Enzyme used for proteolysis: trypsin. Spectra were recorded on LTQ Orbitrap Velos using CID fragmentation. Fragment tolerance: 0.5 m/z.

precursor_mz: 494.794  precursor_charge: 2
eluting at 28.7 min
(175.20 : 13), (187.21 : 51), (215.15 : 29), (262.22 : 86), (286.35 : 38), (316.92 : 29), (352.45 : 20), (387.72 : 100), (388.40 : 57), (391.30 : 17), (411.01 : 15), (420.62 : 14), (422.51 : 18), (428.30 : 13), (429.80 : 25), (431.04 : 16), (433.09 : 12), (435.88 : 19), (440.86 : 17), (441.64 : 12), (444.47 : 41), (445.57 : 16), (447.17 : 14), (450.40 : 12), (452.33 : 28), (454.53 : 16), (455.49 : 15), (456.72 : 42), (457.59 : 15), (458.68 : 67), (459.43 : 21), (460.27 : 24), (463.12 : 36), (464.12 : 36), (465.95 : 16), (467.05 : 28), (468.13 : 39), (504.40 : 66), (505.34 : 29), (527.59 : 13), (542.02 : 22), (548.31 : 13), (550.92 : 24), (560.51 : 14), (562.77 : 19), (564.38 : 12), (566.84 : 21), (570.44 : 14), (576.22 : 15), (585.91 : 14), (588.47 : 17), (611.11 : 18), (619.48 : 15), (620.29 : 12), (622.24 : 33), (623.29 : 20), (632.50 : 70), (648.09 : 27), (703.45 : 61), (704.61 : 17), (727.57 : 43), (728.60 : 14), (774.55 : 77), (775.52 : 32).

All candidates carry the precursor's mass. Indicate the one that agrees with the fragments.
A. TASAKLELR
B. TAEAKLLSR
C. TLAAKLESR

Choose C, TLAAKLESR.

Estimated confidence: high, 99%
Annotation: y1 at 175.20, a2 at 187.21, b2 at 215.15, y2 at 262.22, b3 at 286.35, y5^2 at 316.92, y6^2 at 352.45, y3 at 391.30, y8^2 at 444.47, y4 at 504.40, y4 iso1 at 505.34, y5 at 632.50, y6 at 703.45, y6 iso1 at 704.61, b7 at 727.57, b7 iso1 at 728.60, y7 at 774.55, y7 iso1 at 775.52